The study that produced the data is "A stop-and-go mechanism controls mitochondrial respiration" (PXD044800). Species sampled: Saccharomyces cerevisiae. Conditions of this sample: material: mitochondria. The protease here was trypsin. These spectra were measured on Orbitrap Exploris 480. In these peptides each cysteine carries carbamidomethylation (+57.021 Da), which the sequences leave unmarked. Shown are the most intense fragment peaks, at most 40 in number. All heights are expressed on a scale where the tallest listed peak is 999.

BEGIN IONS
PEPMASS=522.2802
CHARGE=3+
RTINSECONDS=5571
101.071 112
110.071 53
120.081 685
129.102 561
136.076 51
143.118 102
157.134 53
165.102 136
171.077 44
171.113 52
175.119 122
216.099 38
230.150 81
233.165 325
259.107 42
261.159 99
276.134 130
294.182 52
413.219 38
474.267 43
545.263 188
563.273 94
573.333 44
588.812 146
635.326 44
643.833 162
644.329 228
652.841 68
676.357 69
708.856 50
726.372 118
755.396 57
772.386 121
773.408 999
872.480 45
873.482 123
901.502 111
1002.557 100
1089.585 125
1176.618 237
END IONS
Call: IFQSSTKPLW[Oxidation]WR
Probability correct: 35%
Alternatives: IFQSSTKPLWW[Oxidation]R (prob. 35%)
The doubt is over which residue is modified.
Annotated peaks (top candidate): y1+ (175.119); y4+ (676.357); y5+ (773.408); y6+ (901.502); y8+ (1089.585); y9+ (1176.618); y9++ (588.812); y10++ (652.841); y11++ (726.372); b2+ (261.159); b5+ (563.273); b9+ (1002.557); y10-H2O++ (643.833); y10-NH3++ (644.329); b5-H2O+ (545.263); a2+ (233.165); int(QS) (216.099); int(TK) (230.150); int(FQ) (276.134); int(PLW[Oxidation]) (413.219); Imm-Q (101.071); Imm-F (120.081)